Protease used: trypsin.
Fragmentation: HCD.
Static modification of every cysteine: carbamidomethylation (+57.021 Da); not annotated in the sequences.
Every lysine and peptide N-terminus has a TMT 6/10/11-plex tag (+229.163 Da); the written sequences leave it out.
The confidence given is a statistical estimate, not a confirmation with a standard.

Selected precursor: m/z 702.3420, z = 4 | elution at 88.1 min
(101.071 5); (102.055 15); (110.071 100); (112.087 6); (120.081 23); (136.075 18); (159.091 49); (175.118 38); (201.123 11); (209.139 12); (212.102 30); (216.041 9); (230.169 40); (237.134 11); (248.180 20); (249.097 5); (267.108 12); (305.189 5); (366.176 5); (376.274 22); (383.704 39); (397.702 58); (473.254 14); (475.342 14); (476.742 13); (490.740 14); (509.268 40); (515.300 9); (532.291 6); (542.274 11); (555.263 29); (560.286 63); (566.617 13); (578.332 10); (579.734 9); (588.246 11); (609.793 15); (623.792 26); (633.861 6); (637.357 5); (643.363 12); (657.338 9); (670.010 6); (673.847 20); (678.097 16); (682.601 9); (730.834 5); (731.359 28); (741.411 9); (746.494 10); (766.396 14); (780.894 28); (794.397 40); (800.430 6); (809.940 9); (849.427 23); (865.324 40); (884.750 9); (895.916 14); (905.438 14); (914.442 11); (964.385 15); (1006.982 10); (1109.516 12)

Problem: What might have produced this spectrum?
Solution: ENSPHWEHVDLTDIY[Phospho]KER, 0.99

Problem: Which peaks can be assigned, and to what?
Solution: 110.07 immonium H | 560.29 b3 | 397.70 b5 2+ | 159.09 immonium W | 230.17 cleaved tag | 509.27 y5 2+ | 794.40 b5 | 175.12 y1 | 555.26 b7 2+ | 731.36 y9 2+ | 780.89 y10 2+ | 623.79 b8 2+ | 849.43 y11 2+ | 673.85 y8 2+ | 136.08 immonium Y | 102.06 immonium E | 905.44 y12-NH3 2+ | 766.40 a5 | 473.25 b2 | 490.74 b6 2+ | 566.62 y11 3+ | 209.14 internal HV-CO | 1109.52 b7 | 267.11 internal EH | 237.13 internal HV | 542.27 b3-H2O | 1006.98 y13 2+ | 216.04 immonium Y(ph) | 657.34 b4 | 532.29 a3 | 112.09 immonium R-NH3 | 730.83 b10 2+ | 366.18 internal EHV | 249.10 internal EH-H2O

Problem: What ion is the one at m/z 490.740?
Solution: Peak at m/z 490.740, assigned b6 2+: the first 6 residues (ENSPHW), charge 2+.

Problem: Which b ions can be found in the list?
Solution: b2, b3, b4, b5, b6, b7, b8 and b10.

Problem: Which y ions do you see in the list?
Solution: y1, y5, y8, y9, y10, y11 and y13.

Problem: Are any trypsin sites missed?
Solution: The sequence shows 1: after K16.